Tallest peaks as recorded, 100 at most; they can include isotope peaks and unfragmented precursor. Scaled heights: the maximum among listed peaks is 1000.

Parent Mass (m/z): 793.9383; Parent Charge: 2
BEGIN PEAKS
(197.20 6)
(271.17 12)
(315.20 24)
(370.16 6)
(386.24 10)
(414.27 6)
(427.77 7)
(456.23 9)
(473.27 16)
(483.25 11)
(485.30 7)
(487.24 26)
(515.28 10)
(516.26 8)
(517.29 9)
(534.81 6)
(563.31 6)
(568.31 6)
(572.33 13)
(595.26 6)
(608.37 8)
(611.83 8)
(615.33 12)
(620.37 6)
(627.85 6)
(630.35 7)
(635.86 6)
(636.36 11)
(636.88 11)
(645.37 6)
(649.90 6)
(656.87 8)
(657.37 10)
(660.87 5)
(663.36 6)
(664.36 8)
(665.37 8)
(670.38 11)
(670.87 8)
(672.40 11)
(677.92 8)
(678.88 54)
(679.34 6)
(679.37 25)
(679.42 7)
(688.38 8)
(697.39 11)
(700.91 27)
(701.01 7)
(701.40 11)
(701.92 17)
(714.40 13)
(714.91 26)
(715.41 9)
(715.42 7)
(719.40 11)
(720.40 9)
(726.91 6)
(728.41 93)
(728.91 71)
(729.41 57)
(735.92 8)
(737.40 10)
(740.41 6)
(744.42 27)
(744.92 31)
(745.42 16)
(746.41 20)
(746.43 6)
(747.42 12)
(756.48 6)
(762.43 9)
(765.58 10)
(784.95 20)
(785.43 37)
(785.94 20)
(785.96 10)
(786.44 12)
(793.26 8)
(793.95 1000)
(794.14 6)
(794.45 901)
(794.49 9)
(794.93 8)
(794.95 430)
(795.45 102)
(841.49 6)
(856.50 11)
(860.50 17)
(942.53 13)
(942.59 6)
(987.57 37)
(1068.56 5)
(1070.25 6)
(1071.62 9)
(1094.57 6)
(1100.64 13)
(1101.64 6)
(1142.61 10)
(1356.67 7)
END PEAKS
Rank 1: VSGAGDIKLTKDGNVL, confident, 99%
Molecular formula: C68H119N19O24
Theoretical neutral mass: 1585.8675 Da
Matched intensity: 12%
Bond coverage: 12 of 15
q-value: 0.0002
Observed mass: 1585.862 Da
Fragment matches: y5 517.29, y6 645.37, y7 746.41, y9 987.57, y10 1100.64, y11^2 608.37, y12^2 636.88, y13^2 672.40, y14^2 700.91, y15^2 744.42, b4 315.20, b6 487.24, b8 728.41, b10 942.53, b14 1356.67, b14^2 678.88, y9-H2O^2 485.30, y12-H2O^2 627.85, y13-H2O^2 663.36, a7 572.33, parent-H2O^2 785.43, y10 isotope 1101.64

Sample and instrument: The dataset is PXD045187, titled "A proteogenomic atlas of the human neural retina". Derived from Homo sapiens. The digestion used chymotrypsin. Recorded on timsTOF Pro 2. The fragment scans are low resolution (about ±0.5 m/z).